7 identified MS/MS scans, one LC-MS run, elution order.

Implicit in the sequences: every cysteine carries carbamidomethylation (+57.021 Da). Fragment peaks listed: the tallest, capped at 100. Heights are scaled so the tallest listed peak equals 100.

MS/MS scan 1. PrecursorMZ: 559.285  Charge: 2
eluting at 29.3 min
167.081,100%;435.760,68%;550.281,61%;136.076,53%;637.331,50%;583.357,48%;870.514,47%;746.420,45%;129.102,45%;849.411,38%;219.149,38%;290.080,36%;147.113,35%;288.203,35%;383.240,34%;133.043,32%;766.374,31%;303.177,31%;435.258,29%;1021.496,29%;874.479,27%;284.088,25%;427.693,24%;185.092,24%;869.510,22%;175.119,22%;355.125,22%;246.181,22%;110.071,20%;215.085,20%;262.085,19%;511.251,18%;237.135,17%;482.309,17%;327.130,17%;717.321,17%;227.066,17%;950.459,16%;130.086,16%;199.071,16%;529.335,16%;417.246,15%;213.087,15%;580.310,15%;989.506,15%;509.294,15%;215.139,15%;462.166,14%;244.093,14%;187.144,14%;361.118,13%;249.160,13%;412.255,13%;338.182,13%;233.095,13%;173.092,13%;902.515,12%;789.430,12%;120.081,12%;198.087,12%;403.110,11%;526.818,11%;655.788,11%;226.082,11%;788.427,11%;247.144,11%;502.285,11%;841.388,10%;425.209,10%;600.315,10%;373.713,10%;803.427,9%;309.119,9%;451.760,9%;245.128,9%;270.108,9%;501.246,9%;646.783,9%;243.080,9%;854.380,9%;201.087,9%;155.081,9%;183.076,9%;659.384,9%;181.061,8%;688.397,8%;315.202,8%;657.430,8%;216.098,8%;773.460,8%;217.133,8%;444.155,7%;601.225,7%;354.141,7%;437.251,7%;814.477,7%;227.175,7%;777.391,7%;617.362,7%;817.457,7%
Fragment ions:
147.113,y1 +K
246.181,y2 +V
383.240,y3 +H
482.309,y4 +V
583.357,y5 +T
746.420,y6 +Y
373.713,y6^2+
817.457,y7 +A
874.479,y8 +G
989.506,y9 +D
244.093,b2 +QD
129.102,y1-H2O
130.086,y1-NH3
226.082,b2-H2O
227.066,b2-NH3
284.088,b3-NH3
354.141,b4-H2O
355.125,b4-NH3
717.321,b7-H2O
854.380,b8-H2O
427.693,b8-H2O^2+
216.098,a2
550.281,precursor-H2O^2+
338.182,internal TVH
437.251,internal TVHV
501.246,internal YTVH
110.071,imm. H
136.076,imm. Y
Peptide candidates: {"QDGAYTVHVK": "very high"}

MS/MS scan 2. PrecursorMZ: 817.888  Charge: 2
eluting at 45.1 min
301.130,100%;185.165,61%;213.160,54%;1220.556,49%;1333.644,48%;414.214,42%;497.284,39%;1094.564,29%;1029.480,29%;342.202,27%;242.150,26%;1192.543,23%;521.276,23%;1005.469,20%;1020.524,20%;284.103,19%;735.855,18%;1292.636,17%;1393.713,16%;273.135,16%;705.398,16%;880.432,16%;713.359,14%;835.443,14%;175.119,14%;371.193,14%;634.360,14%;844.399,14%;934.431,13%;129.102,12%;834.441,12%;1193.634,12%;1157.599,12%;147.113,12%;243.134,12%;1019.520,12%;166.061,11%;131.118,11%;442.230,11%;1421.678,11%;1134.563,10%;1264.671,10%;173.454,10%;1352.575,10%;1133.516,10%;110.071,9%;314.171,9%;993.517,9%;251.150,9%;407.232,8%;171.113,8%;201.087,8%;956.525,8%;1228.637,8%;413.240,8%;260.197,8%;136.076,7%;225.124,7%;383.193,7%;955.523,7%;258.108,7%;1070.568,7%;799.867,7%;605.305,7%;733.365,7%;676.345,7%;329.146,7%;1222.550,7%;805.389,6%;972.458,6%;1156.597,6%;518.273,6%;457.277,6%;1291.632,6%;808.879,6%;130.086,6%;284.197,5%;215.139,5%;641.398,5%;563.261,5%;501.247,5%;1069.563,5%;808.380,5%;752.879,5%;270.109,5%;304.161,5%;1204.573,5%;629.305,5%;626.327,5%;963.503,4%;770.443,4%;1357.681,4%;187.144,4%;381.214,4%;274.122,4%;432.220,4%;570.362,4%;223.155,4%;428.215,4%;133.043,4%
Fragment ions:
175.119,y1 +R
304.161,y2 +E
432.220,y3 +Q
563.261,y4 +M
676.345,y5 +L
805.389,y6 +E
934.431,y7 +E
1005.469,y8 +A
1220.556,y10 +SQ
1333.644,y11 +L
735.855,y12^2+ +H
301.130,b2 +YH
414.214,b3 +L
501.247,b4 +S
629.305,b5 +Q
273.135,a2
808.380,precursor-H2O^2+
808.879,precursor-NH3^2+
329.146,internal QAE
110.071,imm. H
136.076,imm. Y
Peptide candidates: {"YHLSQAEELMQER isolated at M+1": "very high"}

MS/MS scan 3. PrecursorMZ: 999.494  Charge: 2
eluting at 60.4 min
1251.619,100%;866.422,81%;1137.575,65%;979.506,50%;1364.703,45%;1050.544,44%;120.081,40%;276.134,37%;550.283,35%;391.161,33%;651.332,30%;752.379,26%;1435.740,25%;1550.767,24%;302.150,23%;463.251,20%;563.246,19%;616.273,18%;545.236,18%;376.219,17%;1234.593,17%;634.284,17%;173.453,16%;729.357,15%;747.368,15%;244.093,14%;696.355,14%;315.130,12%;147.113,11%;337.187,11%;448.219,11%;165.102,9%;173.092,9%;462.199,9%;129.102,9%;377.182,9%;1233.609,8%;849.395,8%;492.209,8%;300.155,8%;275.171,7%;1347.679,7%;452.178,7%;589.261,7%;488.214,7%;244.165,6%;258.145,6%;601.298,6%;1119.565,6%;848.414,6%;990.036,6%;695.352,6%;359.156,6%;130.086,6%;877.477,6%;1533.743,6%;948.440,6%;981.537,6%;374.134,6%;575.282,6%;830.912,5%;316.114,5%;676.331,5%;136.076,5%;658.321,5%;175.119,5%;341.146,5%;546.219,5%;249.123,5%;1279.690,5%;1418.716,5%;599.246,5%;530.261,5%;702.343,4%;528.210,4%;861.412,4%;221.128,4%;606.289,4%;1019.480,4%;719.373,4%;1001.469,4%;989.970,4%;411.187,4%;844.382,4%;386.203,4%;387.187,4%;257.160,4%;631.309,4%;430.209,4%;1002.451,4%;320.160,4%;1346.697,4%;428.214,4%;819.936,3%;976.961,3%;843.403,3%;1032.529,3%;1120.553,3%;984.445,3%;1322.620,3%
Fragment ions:
147.113,y1 +K
275.171,y2 +Q
376.219,y3 +T
463.251,y4 +S
550.283,y5 +S
651.332,y6 +T
752.379,y7 +T
866.422,y8 +N
979.506,y9 +I
1050.544,y10 +A
1137.575,y11 +S
1251.619,y12 +N
1364.703,y13 +L
1435.740,y14 +A
1550.767,y15 +D
173.092,b2 +AT
320.160,b3 +F
448.219,b4 +Q
563.246,b5 +D
634.284,b6 +A
747.368,b7 +L
861.412,b8 +N
948.440,b9 +S
1019.480,b10 +A
129.102,y1-H2O
130.086,y1-NH3
257.160,y2-H2O
258.145,y2-NH3
848.414,y8-H2O
849.395,y8-NH3
1032.529,y10-H2O
1119.565,y11-H2O
1120.553,y11-NH3
1233.609,y12-H2O
1234.593,y12-NH3
1346.697,y13-H2O
1418.716,y14-NH3
1533.743,y15-NH3
830.912,y16-H2O^2+
302.150,b3-H2O
430.209,b4-H2O
545.236,b5-H2O
546.219,b5-NH3
616.273,b6-H2O
729.357,b7-H2O
843.403,b8-H2O
844.382,b8-NH3
1001.469,b10-H2O
1002.451,b10-NH3
606.289,a6
719.373,a7
221.128,internal TF-CO
244.093,internal QD
249.123,internal TF
276.134,internal FQ
300.155,internal DAL
315.130,internal QDA
377.182,internal TFQ
386.203,internal ALNS
391.161,internal FQD
428.214,internal QDAL
462.199,internal FQDA
492.209,internal TFQD
120.081,imm. F
Peptide candidates: {"ATFQDALNSAINTTSSTQK": "very high"}

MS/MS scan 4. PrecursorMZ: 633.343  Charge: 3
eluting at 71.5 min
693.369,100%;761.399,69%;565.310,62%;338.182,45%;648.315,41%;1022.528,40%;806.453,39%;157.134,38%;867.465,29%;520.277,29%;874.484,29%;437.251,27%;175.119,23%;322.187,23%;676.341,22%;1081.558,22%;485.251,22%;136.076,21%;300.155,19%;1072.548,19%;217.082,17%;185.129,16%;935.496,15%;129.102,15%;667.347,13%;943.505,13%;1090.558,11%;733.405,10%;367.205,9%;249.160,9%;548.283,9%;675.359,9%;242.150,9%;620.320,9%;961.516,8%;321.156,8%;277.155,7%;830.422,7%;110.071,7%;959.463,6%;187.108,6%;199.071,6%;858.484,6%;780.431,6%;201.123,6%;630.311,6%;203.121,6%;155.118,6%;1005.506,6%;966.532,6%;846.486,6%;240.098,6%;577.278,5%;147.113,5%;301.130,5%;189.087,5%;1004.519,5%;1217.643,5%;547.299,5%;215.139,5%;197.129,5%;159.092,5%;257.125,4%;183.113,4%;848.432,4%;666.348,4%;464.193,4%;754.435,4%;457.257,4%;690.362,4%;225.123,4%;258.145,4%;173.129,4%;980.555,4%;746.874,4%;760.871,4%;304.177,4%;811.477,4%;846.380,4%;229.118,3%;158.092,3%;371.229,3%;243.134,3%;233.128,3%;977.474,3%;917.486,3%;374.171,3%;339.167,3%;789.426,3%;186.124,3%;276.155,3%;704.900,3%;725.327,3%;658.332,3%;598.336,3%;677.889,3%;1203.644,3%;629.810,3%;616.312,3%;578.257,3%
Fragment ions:
175.119,y1 +R
338.182,y2 +Y
437.251,y3 +V
565.310,y4 +Q
693.369,y5 +Q
806.453,y6 +I
935.496,y7 +E
1022.528,y8 +S
185.129,b2 +AL
322.187,b3 +H
485.251,b4 +Y
648.315,b5 +Y
761.399,b6 +L
874.484,b7 +I
961.516,b8 +S
1090.558,b9 +E
1203.644,b10 +I
666.348,b11^2+ +Q
158.092,y1-NH3
321.156,y2-NH3
547.299,y4-H2O
548.283,y4-NH3
676.341,y5-NH3
789.426,y6-NH3
917.486,y7-H2O
1004.519,y8-H2O
1005.506,y8-NH3
304.177,b3-H2O
630.311,b5-H2O
943.505,b8-H2O
1072.548,b9-H2O
157.134,a2
457.257,a4
620.320,a5
733.405,a6
846.486,a7
173.129,internal IS-CO
183.113,internal IS-H2O
189.087,internal SE-CO
199.071,internal SE-H2O
201.123,internal IS
215.139,internal EI-CO
217.082,internal SE
225.123,internal EI-H2O
242.150,internal IQ
243.134,internal EI
249.160,internal YL-CO
257.125,internal QQ
277.155,internal YL
301.130,internal HY
464.193,internal HYY
577.278,internal LHYY
110.071,imm. H
136.076,imm. Y
Peptide candidates: {"ALHYYLISEIQQVYR isolated at M+2": "very high"}

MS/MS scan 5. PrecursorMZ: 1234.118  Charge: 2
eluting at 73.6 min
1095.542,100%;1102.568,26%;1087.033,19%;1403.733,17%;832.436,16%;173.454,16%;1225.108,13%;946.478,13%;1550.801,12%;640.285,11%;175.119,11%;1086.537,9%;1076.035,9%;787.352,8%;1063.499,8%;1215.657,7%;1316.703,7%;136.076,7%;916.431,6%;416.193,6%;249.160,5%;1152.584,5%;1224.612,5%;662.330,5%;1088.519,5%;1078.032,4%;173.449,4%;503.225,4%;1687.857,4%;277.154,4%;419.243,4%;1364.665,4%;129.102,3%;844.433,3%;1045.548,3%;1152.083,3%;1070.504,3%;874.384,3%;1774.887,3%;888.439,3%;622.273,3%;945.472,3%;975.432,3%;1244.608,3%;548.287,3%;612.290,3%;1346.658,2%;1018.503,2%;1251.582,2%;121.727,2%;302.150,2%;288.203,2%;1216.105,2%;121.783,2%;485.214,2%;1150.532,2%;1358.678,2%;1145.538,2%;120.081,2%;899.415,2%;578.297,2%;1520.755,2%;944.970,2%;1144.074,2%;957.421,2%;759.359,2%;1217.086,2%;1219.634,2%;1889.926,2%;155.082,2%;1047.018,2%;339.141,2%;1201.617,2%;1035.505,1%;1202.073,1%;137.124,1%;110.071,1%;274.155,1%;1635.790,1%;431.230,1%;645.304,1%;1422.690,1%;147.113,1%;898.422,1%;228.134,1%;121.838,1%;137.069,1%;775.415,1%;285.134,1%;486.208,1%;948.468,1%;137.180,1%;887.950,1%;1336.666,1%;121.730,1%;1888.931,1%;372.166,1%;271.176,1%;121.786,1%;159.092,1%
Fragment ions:
175.119,y1 +R
288.203,y2 +I
419.243,y3 +M
548.287,y4 +E
662.330,y5 +N
775.415,y6 +I
832.436,y7 +G
946.478,y8 +N
1045.548,y9 +V
1102.568,y10 +G
1215.657,y11 +I
1316.703,y12 +T
1403.733,y13 +S
1550.801,y14 +F
1687.857,y15 +H
844.433,y15^2+
1774.887,y16 +S
887.950,y16^2+
1888.931,y17 +N
944.970,y17^2+
1018.503,y18^2+ +F
1047.018,y19^2+ +G
1095.542,y20^2+ +P
1152.083,y21^2+ +L
277.154,b2 +YL
431.230,b4 +PG
578.297,b5 +F
916.431,b8 +NSH
1063.499,b9 +F
1150.532,b10 +S
1251.582,b11 +T
1364.665,b12 +I
1520.755,b14 +GV
271.176,y2-NH3
645.304,y5-NH3
1086.537,y20-H2O^2+
1087.033,y20-NH3^2+
898.422,b8-H2O
1346.658,b12-H2O
249.160,a2
888.439,a8
1035.505,a9
1336.666,a12
1224.612,precursor-H2O^2+
1225.108,precursor-NH3^2+
155.082,internal PG
228.134,internal IN
285.134,internal HF
302.150,internal PGF
339.141,internal NSH
372.166,internal SHF
416.193,internal PGFN
486.208,internal FNSH
503.225,internal PGFNS
640.285,internal PGFNSH
110.071,imm. H
120.081,imm. F
136.076,imm. Y
945.472,y17^2+ isotope
1152.584,y21^2+ isotope
1889.926,y17 isotope
Peptide candidates: {"YLPGFNSHFSTIGVNGINEMIR isolated at M+1": "very high"}

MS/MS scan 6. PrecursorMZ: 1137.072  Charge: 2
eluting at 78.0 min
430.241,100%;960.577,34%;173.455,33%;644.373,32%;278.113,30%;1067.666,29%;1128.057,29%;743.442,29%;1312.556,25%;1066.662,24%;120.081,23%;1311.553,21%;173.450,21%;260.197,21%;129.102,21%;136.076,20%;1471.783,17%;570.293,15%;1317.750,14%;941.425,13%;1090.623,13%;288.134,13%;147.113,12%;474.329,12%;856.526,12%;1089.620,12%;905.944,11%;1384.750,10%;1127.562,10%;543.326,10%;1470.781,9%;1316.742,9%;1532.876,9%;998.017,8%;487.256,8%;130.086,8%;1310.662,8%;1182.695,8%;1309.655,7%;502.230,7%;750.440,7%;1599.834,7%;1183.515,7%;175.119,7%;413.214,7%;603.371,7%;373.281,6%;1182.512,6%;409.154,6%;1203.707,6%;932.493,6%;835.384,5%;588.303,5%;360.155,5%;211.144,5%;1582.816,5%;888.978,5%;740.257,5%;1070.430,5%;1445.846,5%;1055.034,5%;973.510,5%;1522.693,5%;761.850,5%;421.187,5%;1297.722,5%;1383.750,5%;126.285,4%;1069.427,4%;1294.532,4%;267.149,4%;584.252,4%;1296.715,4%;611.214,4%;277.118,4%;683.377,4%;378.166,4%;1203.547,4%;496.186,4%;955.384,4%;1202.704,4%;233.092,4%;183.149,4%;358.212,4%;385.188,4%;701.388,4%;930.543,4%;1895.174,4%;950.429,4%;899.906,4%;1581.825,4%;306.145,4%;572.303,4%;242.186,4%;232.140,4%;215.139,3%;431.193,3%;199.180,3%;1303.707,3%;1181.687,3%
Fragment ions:
147.113,y1 +K
260.197,y2 +L
373.281,y3 +I
474.329,y4 +T
603.371,y5 +E
750.440,y6 +F
960.577,y8 +PL
1089.620,y9 +E
1202.704,y10 +L
1316.742,y11 +N
278.113,b2 +YN
409.154,b3 +M
496.186,b4 +S
611.214,b5 +D
740.257,b6 +E
955.384,b8 +SK
1069.427,b9 +N
1182.512,b10 +L
1311.553,b11 +E
129.102,y1-H2O
130.086,y1-NH3
242.186,y2-H2O
1294.532,b11-NH3
1127.562,precursor-NH3^2+
358.212,internal PLF
360.155,internal FET-H2O
378.166,internal FET
487.256,internal EPLF
588.303,internal PLFET
701.388,internal PLFETI
120.081,imm. F
136.076,imm. Y
1070.430,b9 isotope
1090.623,y9 isotope
1128.057,precursor-NH3^2+ isotope
1183.515,b10 isotope
1203.707,y10 isotope
1312.556,b11 isotope
1317.750,y11 isotope
Peptide candidates: {"YNMSDESKNLEPLFETILK isolated at M+2": "high", "YNMSDESKN[+0.9840]LEPLFETILK isolated at M+1": "very low"}
A deamidated peptide is hard to tell from a heavier isotope of the unmodified one.

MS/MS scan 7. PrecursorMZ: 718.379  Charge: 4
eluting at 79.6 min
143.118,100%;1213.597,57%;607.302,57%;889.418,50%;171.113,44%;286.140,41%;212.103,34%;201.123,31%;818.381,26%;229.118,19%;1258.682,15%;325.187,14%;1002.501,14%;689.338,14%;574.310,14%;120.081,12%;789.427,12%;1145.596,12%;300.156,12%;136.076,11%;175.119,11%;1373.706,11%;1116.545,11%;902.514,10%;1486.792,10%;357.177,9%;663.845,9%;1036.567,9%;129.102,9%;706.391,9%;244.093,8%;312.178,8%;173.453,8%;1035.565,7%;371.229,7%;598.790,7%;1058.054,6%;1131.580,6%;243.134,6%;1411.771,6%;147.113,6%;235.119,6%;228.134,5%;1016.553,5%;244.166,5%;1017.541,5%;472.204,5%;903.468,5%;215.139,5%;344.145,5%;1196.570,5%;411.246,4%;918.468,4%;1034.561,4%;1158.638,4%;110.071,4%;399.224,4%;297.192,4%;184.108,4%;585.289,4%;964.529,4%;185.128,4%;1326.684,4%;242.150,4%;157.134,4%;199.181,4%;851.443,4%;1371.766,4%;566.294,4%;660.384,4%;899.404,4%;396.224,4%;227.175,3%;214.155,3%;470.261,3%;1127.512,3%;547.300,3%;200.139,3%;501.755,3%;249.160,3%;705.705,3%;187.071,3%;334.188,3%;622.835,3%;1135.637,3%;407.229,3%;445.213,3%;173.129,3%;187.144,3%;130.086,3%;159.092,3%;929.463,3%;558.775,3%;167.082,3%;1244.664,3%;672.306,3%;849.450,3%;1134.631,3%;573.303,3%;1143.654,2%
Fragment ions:
175.119,y1 +R
312.178,y2 +H
411.246,y3 +V
574.310,y4 +Y
689.338,y5 +D
818.381,y6 +E
889.418,y7 +A
445.213,y7^2+
1002.501,y8 +I
501.755,y8^2+
1116.545,y9 +N
558.775,y9^2+
1213.597,y10 +P
607.302,y10^2+
1326.684,y11 +L
663.845,y11^2+
1058.054,y18^2+
705.705,y18^3+
171.113,b2 +GL
286.140,b3 +D
399.224,b4 +I
672.306,y5-NH3
1196.570,y10-NH3
598.790,y10-NH3^2+
143.118,a2
371.229,a4
157.134,internal IA-CO
184.108,internal PN-CO
185.128,internal IA
200.139,internal NL-CO
201.123,internal LD-CO
212.103,internal PN
214.155,internal QL-CO
215.139,internal LE-CO
228.134,internal NL
229.118,internal LD
235.119,internal PH
242.150,internal QL
243.134,internal LE
244.093,internal DQ
325.187,internal LPN
334.188,internal PHV
344.145,internal DID
357.177,internal IDQ
396.224,internal PNIA
470.261,internal IDQL
472.204,internal DIDQ
547.300,internal PHVVN
660.384,internal PHVVNL
110.071,imm. H
136.076,imm. Y
Peptide candidates: {"GLDIDQLPHVVNLELPNIAEDYVHR isolated at M+1": "very high"}

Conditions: Species listed for the study: Sulfurospirillum multivorans and Sulfurospirillum cavolei NBRC 109482. Experimental condition: material: cells; extract: crude extract, short SDS gel cleanup. The peptides come from proteins digested with trypsin. MS instrument: Orbitrap Fusion | fragmentation: HCD.